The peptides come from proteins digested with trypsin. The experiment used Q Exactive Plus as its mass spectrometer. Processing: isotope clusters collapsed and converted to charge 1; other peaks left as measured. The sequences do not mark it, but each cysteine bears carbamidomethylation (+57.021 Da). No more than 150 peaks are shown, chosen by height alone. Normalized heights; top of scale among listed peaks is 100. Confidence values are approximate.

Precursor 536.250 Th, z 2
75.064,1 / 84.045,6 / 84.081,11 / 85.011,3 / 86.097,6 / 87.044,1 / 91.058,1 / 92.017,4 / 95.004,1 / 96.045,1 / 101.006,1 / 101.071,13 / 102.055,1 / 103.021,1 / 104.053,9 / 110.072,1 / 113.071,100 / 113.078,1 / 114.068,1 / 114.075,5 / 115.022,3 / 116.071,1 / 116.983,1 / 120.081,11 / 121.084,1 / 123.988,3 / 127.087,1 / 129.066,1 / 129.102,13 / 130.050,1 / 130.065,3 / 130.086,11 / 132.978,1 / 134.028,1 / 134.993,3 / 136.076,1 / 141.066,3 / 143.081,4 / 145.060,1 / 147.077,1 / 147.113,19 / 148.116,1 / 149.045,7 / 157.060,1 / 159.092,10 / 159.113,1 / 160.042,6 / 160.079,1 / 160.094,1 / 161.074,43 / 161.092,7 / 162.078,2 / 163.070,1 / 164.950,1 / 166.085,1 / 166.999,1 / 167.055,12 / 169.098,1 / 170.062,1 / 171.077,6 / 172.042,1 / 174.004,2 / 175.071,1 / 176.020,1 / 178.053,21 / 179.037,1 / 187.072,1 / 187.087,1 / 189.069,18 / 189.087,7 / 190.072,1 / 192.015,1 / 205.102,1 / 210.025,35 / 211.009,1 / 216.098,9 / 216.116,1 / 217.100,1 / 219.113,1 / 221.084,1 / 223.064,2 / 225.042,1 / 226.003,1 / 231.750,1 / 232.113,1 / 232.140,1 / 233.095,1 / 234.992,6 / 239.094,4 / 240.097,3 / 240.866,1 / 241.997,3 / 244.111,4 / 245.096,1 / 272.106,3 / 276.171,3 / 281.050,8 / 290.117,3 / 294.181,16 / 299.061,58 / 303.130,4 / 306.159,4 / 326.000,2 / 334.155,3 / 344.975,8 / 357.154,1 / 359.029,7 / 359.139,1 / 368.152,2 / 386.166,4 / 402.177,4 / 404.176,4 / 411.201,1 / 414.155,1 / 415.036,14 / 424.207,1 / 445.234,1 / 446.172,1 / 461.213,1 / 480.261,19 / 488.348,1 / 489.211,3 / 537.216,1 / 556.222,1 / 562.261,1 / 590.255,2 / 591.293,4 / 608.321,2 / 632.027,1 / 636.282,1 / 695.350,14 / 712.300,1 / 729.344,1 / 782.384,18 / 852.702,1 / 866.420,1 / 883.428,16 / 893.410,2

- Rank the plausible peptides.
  {"GMTSSQWFK": "99%"}

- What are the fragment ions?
  84.045 [imm Q-17]; 84.081 [imm K-17]; 101.071 [imm Q]; 104.053 [imm M]; 120.081 [imm F]; 121.084 [imm F isotope]; 129.102 [y1-18]; 130.086 [y1-17]; 147.113 [y1]; 148.116 [y1 isotope]; 159.092 [imm W]; 161.074 [a2]; 162.078 [a2 isotope]; 189.069 [b2]; 190.072 [b2 isotope]; 272.106 [b3-18]; 276.171 [y2-18]; 290.117 [b3]; 294.181 [y2]; 303.130 [int. SSQ]; 359.139 [b4-18]; 402.177 [int. SQW]; 404.176 [int. TSSQ]; 446.172 [b5-18]; 480.261 [y3]; 489.211 [int. SSQW]; 591.293 [y4-17]; 608.321 [y4]; 695.350 [y5]; 782.384 [y6]; 883.428 [y7]

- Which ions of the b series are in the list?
  b2 and b3.

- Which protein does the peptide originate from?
  Ribonuclease 7 (RNASE7, Q9H1E1), residues 32 to 40.